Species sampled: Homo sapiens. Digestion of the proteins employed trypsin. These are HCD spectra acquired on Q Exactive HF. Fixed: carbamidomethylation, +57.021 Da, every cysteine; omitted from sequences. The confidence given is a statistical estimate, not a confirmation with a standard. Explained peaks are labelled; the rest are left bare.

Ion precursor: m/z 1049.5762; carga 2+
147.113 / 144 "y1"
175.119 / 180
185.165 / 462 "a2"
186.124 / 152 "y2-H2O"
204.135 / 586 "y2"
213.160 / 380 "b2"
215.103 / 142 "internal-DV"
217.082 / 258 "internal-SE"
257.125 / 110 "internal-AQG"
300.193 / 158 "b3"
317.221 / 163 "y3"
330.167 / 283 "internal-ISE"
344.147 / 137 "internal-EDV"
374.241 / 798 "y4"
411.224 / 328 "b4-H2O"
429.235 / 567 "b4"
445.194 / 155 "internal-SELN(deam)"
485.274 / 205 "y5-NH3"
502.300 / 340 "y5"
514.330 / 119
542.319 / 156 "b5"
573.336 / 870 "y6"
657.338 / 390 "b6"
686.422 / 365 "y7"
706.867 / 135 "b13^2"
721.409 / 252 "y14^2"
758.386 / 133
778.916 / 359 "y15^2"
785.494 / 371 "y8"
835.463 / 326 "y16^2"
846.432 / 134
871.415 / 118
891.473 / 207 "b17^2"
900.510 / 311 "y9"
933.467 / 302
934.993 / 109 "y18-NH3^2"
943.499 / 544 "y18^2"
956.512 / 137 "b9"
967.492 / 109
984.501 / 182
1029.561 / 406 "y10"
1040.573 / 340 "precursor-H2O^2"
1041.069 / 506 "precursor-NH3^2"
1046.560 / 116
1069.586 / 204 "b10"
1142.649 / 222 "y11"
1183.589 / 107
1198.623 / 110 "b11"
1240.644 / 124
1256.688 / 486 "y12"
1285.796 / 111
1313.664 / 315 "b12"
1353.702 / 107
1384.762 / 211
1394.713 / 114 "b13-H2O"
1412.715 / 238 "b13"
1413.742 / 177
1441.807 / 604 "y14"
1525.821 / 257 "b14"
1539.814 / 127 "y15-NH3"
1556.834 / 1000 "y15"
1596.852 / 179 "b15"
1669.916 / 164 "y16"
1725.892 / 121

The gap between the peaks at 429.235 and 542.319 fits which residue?
A difference of 113.084 is observed; it matches leucine or isoleucine (L/I), residue mass 113.084.

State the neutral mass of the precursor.
The m/z less the proton mass (1.00728), all multiplied by 2, is 2097.138 Da.

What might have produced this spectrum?
VISELN(deam)GKNIEDVIAQGIGK
ID confidence: firm, 99%

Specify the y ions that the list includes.
y1, y2, y3, y4, y5, y6, y7, y8, y9, y10, y11, y12, y14, y15, y16 and y18.

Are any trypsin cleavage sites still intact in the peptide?
1 skipped, after K8.

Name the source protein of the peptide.
Large ribosomal subunit protein P2 (RPLP2, P05387), residues 42 to 61.

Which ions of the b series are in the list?
b2, b3, b4, b5, b6, b9, b10, b11, b12, b13, b14, b15 and b17.